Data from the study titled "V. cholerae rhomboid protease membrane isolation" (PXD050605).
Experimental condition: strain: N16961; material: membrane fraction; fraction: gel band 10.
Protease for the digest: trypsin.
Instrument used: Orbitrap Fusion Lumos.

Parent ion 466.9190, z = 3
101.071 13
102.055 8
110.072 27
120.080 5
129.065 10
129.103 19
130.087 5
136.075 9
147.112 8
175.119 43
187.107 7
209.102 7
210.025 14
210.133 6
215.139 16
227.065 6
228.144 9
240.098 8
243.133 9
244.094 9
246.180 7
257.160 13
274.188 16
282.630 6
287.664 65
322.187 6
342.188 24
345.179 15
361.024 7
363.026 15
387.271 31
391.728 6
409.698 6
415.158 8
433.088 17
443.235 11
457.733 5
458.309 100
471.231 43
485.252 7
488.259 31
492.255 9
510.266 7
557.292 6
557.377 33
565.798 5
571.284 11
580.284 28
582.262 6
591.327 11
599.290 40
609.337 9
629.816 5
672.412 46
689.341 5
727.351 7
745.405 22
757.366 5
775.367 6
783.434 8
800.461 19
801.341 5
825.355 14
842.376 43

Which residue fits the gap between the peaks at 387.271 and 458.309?
Spacing 71.038 -> alanine (A), residue mass 71.037.

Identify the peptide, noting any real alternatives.
RANEQQDVAIVR
Est. probability: 0.99

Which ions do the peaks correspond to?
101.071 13 imm Q
102.055 8 imm E
110.072 27 ?
120.080 5 ?
129.065 10 ?
129.103 19 ?
130.087 5 ?
136.075 9 ?
147.112 8 ?
175.119 43 y1+
187.107 7 ?
209.102 7 ?
210.025 14 ?
210.133 6 b2-H2O+
215.139 16 ?
227.065 6 ?
228.144 9 b2+
240.098 8 ?
243.133 9 ?
244.094 9 internal-NE
246.180 7 ?
257.160 13 y2-NH3+
274.188 16 y2+
282.630 6 ?
287.664 65 ?
322.187 6 ?
342.188 24 b3+
345.179 15 ?
361.024 7 ?
363.026 15 ?
387.271 31 y3+
391.728 6 y7-H2O++
409.698 6 ?
415.158 8 ?
433.088 17 ?
443.235 11 a4+
457.733 5 ?
458.309 100 y4+
471.231 43 b4+
485.252 7 ?
488.259 31 ?
492.255 9 ?
510.266 7 ?
557.292 6 ?
557.377 33 y5+
565.798 5 ?
571.284 11 ?
580.284 28 ?
582.262 6 b5-NH3+
591.327 11 ?
599.290 40 b5+
609.337 9 ?
629.816 5 ?
672.412 46 ?
689.341 5 ?
727.351 7 b6+
745.405 22 ?
757.366 5 ?
775.367 6 ?
783.434 8 y7-NH3+
800.461 19 y7+
801.341 5 ?
825.355 14 b7-NH3+
842.376 43 b7+

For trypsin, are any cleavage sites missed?
Yes; the enzyme missed 1, after R1.

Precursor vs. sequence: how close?
From the calculated m/z, 466.9198, an error of -1.7 ppm follows.

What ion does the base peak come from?
m/z 458.309 corresponds to y4+, i.e. the last 4 residues (AIVR), charge 1+.

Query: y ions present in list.
y1, y2, y3, y4, y5 and y7.